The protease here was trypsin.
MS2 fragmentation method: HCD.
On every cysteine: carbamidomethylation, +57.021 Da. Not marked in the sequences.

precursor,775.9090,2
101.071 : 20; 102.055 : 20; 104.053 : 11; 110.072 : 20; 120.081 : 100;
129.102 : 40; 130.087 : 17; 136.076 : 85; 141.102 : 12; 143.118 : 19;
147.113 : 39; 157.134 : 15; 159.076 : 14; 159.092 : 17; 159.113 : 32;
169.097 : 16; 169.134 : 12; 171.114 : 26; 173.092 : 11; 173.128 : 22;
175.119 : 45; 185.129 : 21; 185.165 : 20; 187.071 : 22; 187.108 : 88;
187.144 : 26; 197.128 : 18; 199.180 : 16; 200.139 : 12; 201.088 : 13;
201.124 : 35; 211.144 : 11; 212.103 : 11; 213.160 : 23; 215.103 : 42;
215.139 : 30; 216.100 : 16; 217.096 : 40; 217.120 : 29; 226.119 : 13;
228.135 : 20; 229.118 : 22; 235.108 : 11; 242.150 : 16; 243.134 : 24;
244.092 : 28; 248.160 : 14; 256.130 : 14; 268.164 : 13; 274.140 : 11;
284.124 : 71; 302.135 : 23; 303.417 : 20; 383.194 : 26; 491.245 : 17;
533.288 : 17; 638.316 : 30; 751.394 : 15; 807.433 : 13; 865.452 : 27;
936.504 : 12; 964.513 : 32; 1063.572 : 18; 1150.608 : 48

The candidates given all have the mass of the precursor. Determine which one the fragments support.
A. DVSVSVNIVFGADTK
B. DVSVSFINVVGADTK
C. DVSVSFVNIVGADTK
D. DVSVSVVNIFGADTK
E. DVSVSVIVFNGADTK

Option: D; peptide: DVSVSVVNIFGADTK. A count of matched b and y ions gives 9 for A, 7 for B, 7 for C, 11 for D and 8 for E.

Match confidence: very high, 99%
Ion assignments:
immonium F: 120.081
y1-H2O: 129.102
y1-NH3: 130.087
y1: 147.113
a2: 187.108
b2: 215.103
internal GAD: 244.092
y2: 248.160
a3: 274.140
b3-H2O: 284.124
b3: 302.135
b4-H2O: 383.194
y5: 491.245
y6: 638.316
y7: 751.394
y8: 865.452
y9: 964.513
y10: 1063.572
y11: 1150.608